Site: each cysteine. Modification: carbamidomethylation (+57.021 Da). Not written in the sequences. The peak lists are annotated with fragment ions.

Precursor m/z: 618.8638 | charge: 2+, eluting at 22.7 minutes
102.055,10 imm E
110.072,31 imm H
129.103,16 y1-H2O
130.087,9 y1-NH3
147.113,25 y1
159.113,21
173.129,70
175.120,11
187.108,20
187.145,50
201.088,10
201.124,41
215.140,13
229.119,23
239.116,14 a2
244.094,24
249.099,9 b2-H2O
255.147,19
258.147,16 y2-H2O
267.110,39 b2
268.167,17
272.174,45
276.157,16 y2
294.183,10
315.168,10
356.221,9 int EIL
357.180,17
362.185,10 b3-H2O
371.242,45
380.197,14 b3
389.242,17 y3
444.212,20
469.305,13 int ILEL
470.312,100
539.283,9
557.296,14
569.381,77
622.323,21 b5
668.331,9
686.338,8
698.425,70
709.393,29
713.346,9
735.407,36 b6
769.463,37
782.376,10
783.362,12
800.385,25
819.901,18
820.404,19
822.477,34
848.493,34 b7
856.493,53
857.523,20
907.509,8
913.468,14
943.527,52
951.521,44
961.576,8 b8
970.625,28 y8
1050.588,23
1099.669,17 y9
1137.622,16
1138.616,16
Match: HEILELIIEK (prob. 99%)
Modifications: none; Theoretical neutral mass: 1235.7125 Da; Mass error: +0.4 ppm; Share of listed intensity explained: 25%; Bonds covered: 8 of 9; Observed mass: 1235.713 Da; Order not fixed by the main ion series: L4-E5
Probably mixed in: TVNELQNLSSAEVVVPR, 3+, precursor 619.00. Ions: y1 175.120, b2 201.124, y2 272.174, b3 315.168, y3 371.242, b4 444.212, y4 470.312, b5 557.296, y5 569.381, y6 698.425, y7 769.463, y8 856.493, y9 943.527

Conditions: Species of origin: Homo sapiens. The sample: strain: HepG2; material: cell lysate; extract: biotinylated RNA probe streptavidin pull-down; fraction: gel band 04. Protein cleavage by trypsin. Mass spectrometer: Orbitrap Fusion Lumos.